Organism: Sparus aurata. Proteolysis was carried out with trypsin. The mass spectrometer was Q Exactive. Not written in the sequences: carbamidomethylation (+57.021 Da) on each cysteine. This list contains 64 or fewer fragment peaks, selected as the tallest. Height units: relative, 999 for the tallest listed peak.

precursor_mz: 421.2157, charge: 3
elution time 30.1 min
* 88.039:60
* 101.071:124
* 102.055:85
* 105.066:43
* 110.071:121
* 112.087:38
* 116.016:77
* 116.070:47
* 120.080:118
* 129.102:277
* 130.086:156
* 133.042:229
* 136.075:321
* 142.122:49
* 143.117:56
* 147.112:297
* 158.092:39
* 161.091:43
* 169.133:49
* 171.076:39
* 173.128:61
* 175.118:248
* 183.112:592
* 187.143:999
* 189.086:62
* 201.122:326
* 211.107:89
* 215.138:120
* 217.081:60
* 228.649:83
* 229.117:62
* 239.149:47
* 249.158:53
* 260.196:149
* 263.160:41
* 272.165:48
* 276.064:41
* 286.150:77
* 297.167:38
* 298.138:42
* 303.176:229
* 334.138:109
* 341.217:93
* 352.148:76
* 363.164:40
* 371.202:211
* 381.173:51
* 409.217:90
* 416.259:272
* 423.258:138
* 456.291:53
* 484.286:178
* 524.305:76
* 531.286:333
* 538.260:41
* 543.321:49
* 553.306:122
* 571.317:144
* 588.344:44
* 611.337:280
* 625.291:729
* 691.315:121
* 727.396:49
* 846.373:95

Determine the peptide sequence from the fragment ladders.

The precursor sits at m/z 421.2157 with charge 3+, so the neutral mass is 1260.625 Da.

Reading from the C-terminal end, the y series starts at water plus a proton (19.018):
y1 175.118: +156.100 = R
y2 303.176: +128.058 = Q
y3 416.259: +113.083 = L/I
y4 531.286: +115.027 = D
y5 691.315: +160.029 = C(+57.02)
The last y ion falls 570.32 short of MH+, which corresponds to an unread stretch

b series, read from the N-terminus, starting from a proton (1.007):
b? 371.202: +370.195 = an unread stretch
b? 484.286: +113.084 = L/I
b? 571.317: +87.031 = S
b? 846.373: +275.056 = possibly C(+57.02) + D (order not shown)
From the end of the b ladder to the whole peptide (MH+, less water): 397.25 = an unread stretch

These steps get as far as {370.195}LSCDLQR, leaving the gaps open. L is written for L/I.

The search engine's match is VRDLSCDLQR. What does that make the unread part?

VRD accounts for the 370.195 gap (calc. 370.196).
Calculated mass 1260.624 Da; observed 1260.625 Da.

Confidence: 99%
Annotation:
175.118	y1+
303.176	y2+
416.259	y3+
531.286	y4+
691.315	y5+
371.202	b3+
484.286	b4+
571.317	b5+
846.373	b7+
158.092	y1-NH3+
286.150	y2-NH3+
239.149	b2-NH3+
120.080	b2-NH3++
553.306	b5-H2O+
456.291	a4+
543.321	a5+
88.039	imm D
101.071	imm Q
112.087	imm R-NH3
133.042	imm C(cam)